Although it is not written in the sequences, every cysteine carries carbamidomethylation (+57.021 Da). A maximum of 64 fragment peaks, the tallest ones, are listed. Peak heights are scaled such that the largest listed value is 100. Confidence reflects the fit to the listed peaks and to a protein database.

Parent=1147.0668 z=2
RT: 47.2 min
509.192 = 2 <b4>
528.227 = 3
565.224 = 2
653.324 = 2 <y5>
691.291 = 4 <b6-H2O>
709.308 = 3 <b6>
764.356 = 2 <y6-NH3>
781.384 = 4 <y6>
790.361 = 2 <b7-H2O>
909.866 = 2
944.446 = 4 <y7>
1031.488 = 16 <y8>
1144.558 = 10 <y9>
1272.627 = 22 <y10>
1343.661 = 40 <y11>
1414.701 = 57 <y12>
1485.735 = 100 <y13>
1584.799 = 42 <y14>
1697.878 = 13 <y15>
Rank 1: YTDESLVAAAQLSYQYISDR
Confidence: highly likely
Monoisotopic mass: 2292.0910 Da
Mass error: +12.2 ppm
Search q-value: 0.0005
Protein match: Chaperone protein ClpC1, chloroplastic (CLPC1, Q9FI56)
Protein's organism: Arabidopsis thaliana
Observed mass: 2292.119 Da
Order not shown by the fragments: Y1-E4, Y16-R20

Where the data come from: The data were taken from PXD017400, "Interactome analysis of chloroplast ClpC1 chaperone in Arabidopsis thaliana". Species of origin: Arabidopsis thaliana. Conditions of this sample: material: rosette leaf, StrepTactin affinity eluate. The peptides result from digestion with trypsin. Spectra from Q Exactive.